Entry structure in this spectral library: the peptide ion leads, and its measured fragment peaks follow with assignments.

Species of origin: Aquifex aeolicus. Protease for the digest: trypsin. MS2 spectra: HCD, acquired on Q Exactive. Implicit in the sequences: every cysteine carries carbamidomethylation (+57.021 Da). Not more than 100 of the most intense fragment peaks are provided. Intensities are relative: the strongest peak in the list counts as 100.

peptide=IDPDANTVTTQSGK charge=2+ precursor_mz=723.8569
(152.167 5.8), (171.162 5.6), (175.119 31.9), (183.112 10.3), (185.091 18.1) = internal DP-CO, (199.106 7.2)
(201.124 31.7) = a2, (201.139 6.7), (204.134 15.3) = y2, (213.087 46.3) = internal DP, (227.103 36.3), (229.117 26.8) = b2
(272.086 8.6), (284.124 23.6) = internal PDA, (290.097 10.3), (291.164 12.3) = y3, (304.160 9.5), (305.160 21.6)
(328.114 13.7) = internal DPD, (357.742 6.8), (374.158 8.2), (385.169 17.9), (398.168 11.9) = internal PDAN, (403.183 17.3)
(419.225 8.6) = y4, (481.208 7.4), (520.271 12.5) = y5, (600.799 14.2) = y12-H2O 2+, (601.291 35.1) = y12-NH3 2+, (609.336 88.0)
(609.802 100.0) = y12 2+, (610.790 77.4), (621.319 52.4) = y6, (637.338 17.9), (658.319 9.6), (667.320 8.9) = y13 2+
(706.356 18.4), (707.341 20.1), (720.389 31.2) = y7, (808.409 8.8), (821.437 36.5) = y8, (884.368 9.1)
(918.451 10.2) = y9-NH3, (935.485 36.7) = y9, (936.474 14.5), (994.468 21.3), (1006.512 34.2) = y10, (1044.388 11.3)
(1103.529 9.8) = y11-H2O, (1104.500 8.3), (1121.541 18.8) = y11, (1123.533 12.5), (1159.636 13.0), (1218.593 28.8) = y12
(1220.558 18.2)
Conf.: high

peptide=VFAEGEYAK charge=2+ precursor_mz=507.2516
(155.081 2.4), (157.061 5.6), (157.096 1.9), (167.044 1.6), (167.056 1.8), (169.060 2.8) = internal EG-H2O
(173.092 2.9) = internal AE-CO, (174.087 1.8), (175.119 6.6), (185.056 4.3), (186.087 2.7), (187.071 3.2) = internal EG
(191.118 6.5) = internal FA-CO, (193.097 5.2), (200.139 2.4) = y2-H2O, (201.087 5.4) = internal AE, (201.123 1.4) = y2-NH3, (202.082 8.3)
(209.103 1.5), (215.140 1.5), (217.133 4.2), (218.150 9.7) = y2, (219.113 6.7) = internal FA, (219.149 84.7) = a2
(226.156 1.7), (244.166 6.3), (245.129 4.1), (246.181 3.2), (247.144 28.1) = b2, (252.170 2.4)
(258.108 3.5) = internal AEG, (298.104 1.7) = internal EGE-H2O, (301.060 2.6), (316.115 3.4) = internal EGE, (318.182 4.1) = b3, (342.131 1.5)
(350.134 6.9) = internal GEY, (359.158 1.6), (364.151 1.4) = internal EYA, (369.143 2.5), (381.213 17.4) = y3, (387.150 6.3) = internal AEGE
(393.179 1.3), (397.208 1.8), (402.985 3.2), (404.217 4.6), (406.203 10.4), (415.157 1.6)
(417.247 2.7), (418.996 3.5), (420.994 16.0), (421.171 4.4) = internal GEYA, (428.705 1.6), (446.200 2.0)
(457.720 1.8) = y8 2+, (459.750 1.5), (461.167 1.8), (468.249 2.3), (499.242 1.4), (505.196 2.6)
(510.261 2.6) = y4, (522.222 3.7), (532.206 2.0), (536.251 1.4), (539.767 1.9), (549.266 1.8) = y5-H2O
(550.213 4.9), (554.308 3.3), (564.287 1.6), (567.277 38.3) = y5, (576.233 3.0), (593.262 2.5)
(603.244 1.6), (621.254 2.9), (624.820 2.3), (653.375 2.5), (665.321 3.7), (671.356 2.0)
(678.299 4.8), (695.375 3.5), (696.317 23.6) = y6, (710.840 2.2), (711.342 3.0), (714.344 9.6)
(745.383 5.8), (749.345 2.1) = y7-H2O, (764.396 3.5), (767.357 100.0) = y7, (768.348 24.7), (770.432 1.5)
(781.437 3.0), (793.421 3.5), (811.398 14.6), (828.384 4.3), (829.405 1.4), (855.408 3.4)
(885.403 8.1), (886.417 2.6), (914.424 32.0) = y8, (918.493 2.0)
Conf.: high

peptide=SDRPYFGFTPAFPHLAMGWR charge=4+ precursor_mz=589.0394
(157.133 5.8), (159.091 4.5) = Imm-W, (169.097 47.0) = internal PA, (171.113 5.0) = internal TP-CO, (175.119 16.5) = y1, (177.102 16.6) = internal FG-CO
(197.128 4.6), (199.107 4.3) = internal TP, (199.180 7.7), (200.139 5.0), (201.123 4.9), (205.097 14.6) = internal FG
(219.079 5.3), (228.134 7.4), (233.128 8.3) = internal PY-CO, (235.120 21.1) = internal PH, (242.149 11.0), (243.134 9.6)
(244.165 4.1), (249.124 6.2) = internal FT, (251.150 4.8) = internal HL, (260.161 5.1), (261.123 6.6) = internal PY, (270.144 7.1) = internal TPA
(275.642 9.3), (279.170 4.4), (283.143 9.8) = internal YF-CO, (296.148 12.2), (306.146 5.6) = internal GFT, (311.140 11.9) = internal YF
(316.166 16.6) = internal PAF, (332.157 9.5), (348.201 4.1) = internal PHL, (359.166 10.7) = b3, (368.159 5.1) = internal YFG, (369.681 9.3)
(375.235 41.1), (389.220 4.5), (398.193 6.0), (412.189 8.4) = b7 2+, (415.216 4.1), (417.219 5.7)
(418.217 6.3) = y3, (428.222 19.2) = y11 3+, (435.723 30.9) = y7 2+, (440.715 5.1), (453.247 11.5), (461.247 5.3)
(471.725 12.9), (484.250 48.8) = y8 2+, (485.726 6.5) = b8 2+, (536.245 14.0) = b9 2+, (549.261 18.2) = y4, (550.273 11.9) = internal PAFPH
(551.268 4.4), (552.313 11.5), (557.782 20.0) = y9 2+, (572.298 6.0), (574.329 5.8), (584.785 7.2)
(591.289 9.1) = a5, (593.302 10.8) = y10 2+, (611.287 6.6) = b11-H2O 2+, (619.284 30.8) = b5, (620.295 56.2) = y5, (641.829 66.3) = y11 2+
(680.369 6.8), (684.826 4.2) = b12-H2O 2+, (685.329 5.8) = b12-H2O 2+ isotope, (692.347 12.1) = y12 2+, (707.335 4.1), (732.439 8.1)
(733.377 32.5) = y6, (738.356 9.1) = a6, (760.424 11.1), (761.417 7.2), (766.348 16.5) = b6, (794.437 7.6)
(795.386 7.3), (808.428 6.5), (811.481 10.8), (820.398 5.4), (823.373 74.9) = b7, (870.438 19.0) = y7
(893.501 4.3), (919.459 4.4), (924.424 6.1), (942.444 21.0) = a8, (949.449 5.4), (950.453 7.6) = y8-NH3
(954.478 4.2), (967.492 100.0) = y8, (970.442 39.0) = b8, (1027.479 5.9), (1043.491 9.7) = a9, (1071.488 7.8) = b9
(1114.570 13.3) = y9, (1185.580 8.8) = y10, (1186.614 6.6), (1282.655 5.3) = y11
Conf.: high

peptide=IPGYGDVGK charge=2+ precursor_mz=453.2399
(155.082 11.8) = internal PG, (157.097 2.5) = internal VG, (157.133 1.6), (166.049 2.2), (167.082 2.2), (169.133 2.5)
(173.091 2.6), (173.128 1.9), (175.086 2.8), (175.119 8.3), (183.076 5.4), (183.113 2.3)
(183.149 8.1) = a2, (185.165 13.8), (186.124 3.7) = y2-H2O, (187.072 1.8), (187.107 1.8) = y2-NH3, (187.144 1.7)
(193.097 2.3), (197.129 8.2), (199.180 9.1), (200.103 7.8), (201.086 1.7), (201.123 7.5)
(204.134 12.3) = y2, (211.143 4.3) = b2, (213.086 1.9), (213.159 4.3), (215.139 5.6), (217.082 1.7)
(218.149 2.0), (225.125 1.7), (229.118 2.4), (234.144 6.6), (235.108 1.6), (244.165 3.1)
(246.182 1.6), (248.160 3.0), (249.098 3.7), (258.145 3.4), (260.102 2.1), (263.138 2.8)
(276.154 2.0), (303.202 22.6) = y3, (315.203 1.9), (318.145 2.9) = internal PGY, (331.207 1.9), (338.186 3.0)
(345.177 1.7), (347.228 5.7), (362.207 2.7), (365.182 2.5), (375.168 3.0) = internal PGYG, (393.141 2.9) = internal GYGD
(396.698 100.0) = y8 2+, (416.263 1.8), (418.225 2.0) = y4, (428.262 1.8), (434.242 1.9), (443.246 1.6)
(444.187 7.0), (446.293 2.1), (450.755 3.5), (462.238 2.6), (464.217 2.3), (472.184 3.7)
(473.246 1.9), (474.221 2.0), (475.252 9.0) = y5, (478.207 1.6), (478.272 2.0), (490.193 22.0) = internal PGYGD
(492.215 4.6), (508.294 2.6), (515.278 2.2), (521.239 1.7), (529.301 2.2), (561.276 1.6)
(577.260 1.6), (589.262 1.9) = internal PGYGDV, (593.298 4.5), (608.269 1.9), (609.363 4.0), (614.324 7.1)
(637.334 2.7), (638.316 13.1) = y6, (664.296 8.7), (677.339 2.0), (678.328 5.9), (680.331 2.8)
(692.345 11.2), (695.335 50.0) = y7, (708.430 9.1), (727.405 1.9), (736.399 2.9), (742.419 2.2)
(774.387 1.9), (791.421 1.7), (792.389 38.7) = y8, (819.456 2.4)
Conf.: high

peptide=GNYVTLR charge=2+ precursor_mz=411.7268
(155.033 1.2), (155.045 18.5) = b2-NH3, (156.076 1.8), (158.092 2.9) = y1-NH3, (171.112 1.0), (172.071 29.9) = b2
(173.128 17.7) = internal VT-CO, (175.119 26.6) = y1, (183.112 4.1) = internal VT-H2O, (187.144 5.2) = internal TL-CO, (193.097 3.7), (197.127 1.3) = internal TL-H2O
(200.139 1.4), (201.123 8.6) = internal VT, (215.138 5.2) = internal TL, (218.150 3.2), (233.092 5.8), (235.144 13.6) = internal YV-CO
(245.090 1.0), (246.181 1.1), (247.109 1.4), (249.160 2.4), (250.118 4.2) = internal NY-CO, (260.197 1.3)
(261.086 1.9), (263.138 2.9) = internal YV, (265.118 1.5), (271.176 3.8) = y2-NH3, (272.103 1.9), (277.155 1.2)
(278.112 1.0) = internal NY, (288.202 8.7) = y2, (290.113 26.4), (296.197 1.0), (299.170 1.1), (300.098 1.0)
(303.176 3.2), (307.140 2.0) = a3, (310.187 1.4), (317.219 3.3), (318.108 4.1) = b3-NH3, (332.159 2.0)
(335.134 9.3) = b3, (344.161 1.2), (345.225 5.3), (346.178 1.1), (351.171 1.1), (354.214 1.2)
(365.697 1.6), (366.191 1.8), (371.169 3.9), (371.241 1.8) = y3-H2O, (372.223 5.2) = y3-NH3, (389.182 26.2)
(389.251 100.0) = y3, (394.209 2.3), (416.260 3.9), (430.302 1.4), (444.293 1.3), (457.275 3.2)
(459.262 1.0), (464.254 1.0), (470.309 2.1) = y4-H2O, (471.293 1.8) = y4-NH3, (488.318 61.7) = y4, (521.277 3.0)
(529.347 2.0), (556.342 4.4), (593.365 1.2), (595.287 1.5), (607.361 1.3), (620.344 4.3)
(622.332 1.4), (633.365 1.3) = y5-H2O, (634.359 1.5) = y5-NH3, (651.382 52.3) = y5, (661.372 1.1), (718.356 1.1)
Conf.: high

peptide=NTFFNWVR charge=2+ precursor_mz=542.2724
(157.134 8.9), (159.077 5.1), (159.091 11.1) = Imm-W, (167.081 5.1), (169.133 6.2), (170.092 5.4)
(171.076 20.8), (171.113 17.7), (171.149 12.4), (173.128 63.8), (175.119 43.4) = y1, (181.097 4.9)
(183.149 12.4), (185.165 8.2), (186.087 8.3), (187.071 4.6), (187.108 5.7), (187.143 7.1)
(188.103 33.4) = a2, (197.128 10.9), (198.087 16.3) = b2-H2O, (199.071 4.4) = b2-NH3, (199.107 10.5), (200.138 4.8)
(201.123 20.2), (212.103 33.9), (213.160 5.8), (215.139 13.5), (216.097 21.7) = b2, (221.128 11.6)
(226.117 4.4), (227.174 5.5), (229.118 7.1), (231.112 5.7), (233.165 4.4), (243.134 8.0)
(249.124 6.2), (253.166 4.7), (258.145 6.4), (274.188 13.4) = y2, (284.197 6.5), (294.181 6.0)
(312.192 11.4), (314.171 4.7), (317.160 7.7), (318.145 5.9), (325.186 12.5), (343.206 5.1)
(345.156 11.3) = b3-H2O, (363.167 7.7) = b3, (367.246 4.8), (373.256 12.0), (375.224 5.1), (378.252 7.8)
(383.192 6.1), (400.200 6.0) = internal NWV, (400.250 40.4), (424.177 4.8), (425.277 15.4), (433.755 4.7)
(442.260 40.3), (443.243 5.8) = y3-NH3, (460.267 13.3) = y3, (466.247 7.1), (473.284 5.8), (488.307 9.8)
(510.756 12.1), (524.342 7.1), (544.288 5.6), (557.285 5.9) = y4-NH3, (559.336 32.5), (574.309 48.4) = y4
(601.392 12.4), (610.333 4.8), (625.348 8.9), (638.288 4.5), (653.383 4.9), (672.421 30.9)
(686.401 6.5), (697.437 5.0), (700.329 10.1), (702.441 12.0), (704.345 5.1) = y5-NH3, (714.394 5.0)
(721.377 100.0) = y5, (755.506 14.1), (769.444 4.5), (781.430 16.8), (786.461 24.7), (789.409 5.6)
(799.491 76.7), (811.539 4.5), (851.429 5.3), (868.444 92.5) = y6, (883.513 83.6), (951.539 5.0)
(952.534 6.1), (968.523 4.8), (969.479 5.6), (979.476 19.1)
Conf.: high